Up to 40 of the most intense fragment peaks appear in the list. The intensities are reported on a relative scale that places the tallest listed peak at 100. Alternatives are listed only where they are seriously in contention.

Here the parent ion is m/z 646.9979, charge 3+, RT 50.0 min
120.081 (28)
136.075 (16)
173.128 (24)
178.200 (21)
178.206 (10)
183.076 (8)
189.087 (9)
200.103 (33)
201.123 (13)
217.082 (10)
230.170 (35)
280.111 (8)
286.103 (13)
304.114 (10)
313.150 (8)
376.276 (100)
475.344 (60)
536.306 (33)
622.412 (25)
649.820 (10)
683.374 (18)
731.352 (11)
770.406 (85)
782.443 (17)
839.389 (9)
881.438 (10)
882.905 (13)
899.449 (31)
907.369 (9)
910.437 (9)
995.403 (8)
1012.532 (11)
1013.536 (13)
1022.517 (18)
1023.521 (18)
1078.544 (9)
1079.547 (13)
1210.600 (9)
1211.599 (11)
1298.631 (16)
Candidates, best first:
1. AQITNPSGASTEC(+57.02)FVK(+229.16)	0.90
Molecular formula: C80[13C]4H136N21[15N]O28S
Calculated monoisotopic mass: 1937.9720 Da
Organism: Mus musculus
Annotation:
120.081 (28) <imm(F)>
136.075 (16) <?>
173.128 (24) <?>
178.200 (21) <?>
178.206 (10) <?>
183.076 (8) <b2-NH3>
189.087 (9) <?>
200.103 (33) <b2>
201.123 (13) <?>
217.082 (10) <?>
230.170 (35) <intact tag>
280.111 (8) <?>
286.103 (13) <?>
304.114 (10) <?>
313.150 (8) <internal TNP>
376.276 (100) <y1>
475.344 (60) <y2>
536.306 (33) <?>
622.412 (25) <y3>
649.820 (10) <?>
683.374 (18) <?>
731.352 (11) <?>
770.406 (85) <?>
782.443 (17) <y4>
839.389 (9) <?>
881.438 (10) <?>
882.905 (13) <?>
899.449 (31) <?>
907.369 (9) <?>
910.437 (9) <?>
995.403 (8) <?>
1012.532 (11) <y6>
1013.536 (13) <y6 13C>
1022.517 (18) <?>
1023.521 (18) <?>
1078.544 (9) <?>
1079.547 (13) <?>
1210.600 (9) <y9-NH3>
1211.599 (11) <y9-NH3 13C>
1298.631 (16) <?>

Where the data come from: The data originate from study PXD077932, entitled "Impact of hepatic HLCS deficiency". The sample originates from Mus musculus. Recorded for this sample: run type: fraction series; material: liver; genotype: Hlcs floxed; time: 24 h fasted; tmt mix: eGFP-injected control and iCre-injected Hlcs liver knockout; fraction: 20. Protease for the digest: trypsin. These are HCD spectra acquired on Orbitrap Fusion Lumos.